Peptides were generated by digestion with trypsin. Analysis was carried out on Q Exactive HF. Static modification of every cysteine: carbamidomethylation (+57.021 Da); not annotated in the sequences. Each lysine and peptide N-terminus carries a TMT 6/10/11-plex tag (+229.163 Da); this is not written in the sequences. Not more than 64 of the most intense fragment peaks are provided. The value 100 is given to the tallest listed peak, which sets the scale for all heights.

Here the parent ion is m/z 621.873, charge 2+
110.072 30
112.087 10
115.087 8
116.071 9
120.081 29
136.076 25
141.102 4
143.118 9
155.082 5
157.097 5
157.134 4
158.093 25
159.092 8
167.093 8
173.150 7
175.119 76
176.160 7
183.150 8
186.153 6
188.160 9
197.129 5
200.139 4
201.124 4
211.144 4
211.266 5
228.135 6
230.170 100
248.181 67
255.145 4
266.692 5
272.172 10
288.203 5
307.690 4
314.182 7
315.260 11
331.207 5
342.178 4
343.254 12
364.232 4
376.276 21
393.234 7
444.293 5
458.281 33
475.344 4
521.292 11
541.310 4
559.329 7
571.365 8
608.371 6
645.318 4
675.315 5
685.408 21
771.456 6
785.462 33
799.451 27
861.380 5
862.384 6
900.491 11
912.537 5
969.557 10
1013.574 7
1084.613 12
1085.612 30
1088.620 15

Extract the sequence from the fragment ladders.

The 2+ precursor at m/z 621.873 corresponds to a neutral mass of 1241.731 Da.

The y ladder begins at 19.018 (water plus a proton) and is read from the C-terminus:
y1 175.119: +156.101 = R
y(n) 331.207: +156.088 = a gap (could be R, or G + V, in either order)
y(n) 444.293: +113.086 = L/I
y(n) 785.462: +341.169 = an open gap
y(n) 900.491: +115.029 = D
From the last y ion to the intact peptide (MH+): 342.25 = L/I with the terminal +229.16

b ladder as read from the N-terminus, with a proton (1.007) as the base:
b1 343.254: +342.247 = L/I with the terminal +229.16
b2 458.281: +115.027 = D
b3 571.365: +113.084 = L/I
b4 685.408: +114.043 = N
b5 799.451: +114.043 = N
b6 912.537: +113.086 = L/I
b7 969.557: +57.020 = G
Gap between the last b ion and the whole peptide (MH+, less water): 255.17 = a gap (could be R + V, in either order)

From b 969.557, y 175.119 and the neutral mass: 99.07 = V

Record: peptide LDLNNIGVR, matched; mass 1241.729 Da, calculated. The masses do not tell L from I, so that choice is not read from the ladders.

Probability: 0.99
Interpreted peaks:
175.119,y1
331.207,y3
444.293,y4
785.462,y7
393.234,y7²⁺
900.491,y8
343.254,b1
458.281,b2
571.365,b3
685.408,b4
799.451,b5
912.537,b6
969.557,b7
158.093,y1-NH3
314.182,y3-NH3
541.310,y5-NH3
315.260,a1
771.456,a5
342.178,internal-LNN
112.087,Imm-R-NH3
230.170,tag ion